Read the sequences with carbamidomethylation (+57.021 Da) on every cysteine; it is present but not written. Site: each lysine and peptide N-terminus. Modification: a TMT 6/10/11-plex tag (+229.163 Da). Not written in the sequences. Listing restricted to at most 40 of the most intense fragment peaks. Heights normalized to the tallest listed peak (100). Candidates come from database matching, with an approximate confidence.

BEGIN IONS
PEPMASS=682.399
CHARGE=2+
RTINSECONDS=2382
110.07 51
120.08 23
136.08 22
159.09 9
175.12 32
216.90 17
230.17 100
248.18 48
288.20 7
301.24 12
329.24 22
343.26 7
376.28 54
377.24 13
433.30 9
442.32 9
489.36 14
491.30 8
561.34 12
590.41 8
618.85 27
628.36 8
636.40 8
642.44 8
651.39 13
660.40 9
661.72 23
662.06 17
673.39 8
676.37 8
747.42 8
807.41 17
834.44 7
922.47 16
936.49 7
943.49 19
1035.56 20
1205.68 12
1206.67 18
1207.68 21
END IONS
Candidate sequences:
- VITVFNSAQR (confidence 90%)
Modifications: only the fixed ones; Calculated monoisotopic mass: 1362.7822 Da; Explained intensity: 33%; Bonds covered: 4 of 9; From protein: SET binding factor 2 (Sbf2, A0A8I6A009); Position in protein: 539-548; Organism: Rattus norvegicus; Neutral mass: 1362.783 Da; Residues the ladder does not order: T3-V4, F5-Q9
Matched peaks: 120.08 -> immonium F | 175.12 -> y1 | 230.17 -> tag ion | 301.24 -> a1 | 329.24 -> b1 | 442.32 -> b2 | 642.44 -> b4 | 673.39 -> prec-H2O(2+) | 922.47 -> y8 | 1035.56 -> y9

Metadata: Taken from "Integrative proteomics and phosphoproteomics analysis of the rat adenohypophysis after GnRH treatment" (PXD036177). The sample analysed here came from Rattus norvegicus. Experimental condition: material: adenohypophysis; multiplexed conditions: negative control and GnRH (gonadorelin) treated. The digestion used trypsin. Spectra were recorded on Q Exactive HF using HCD fragmentation.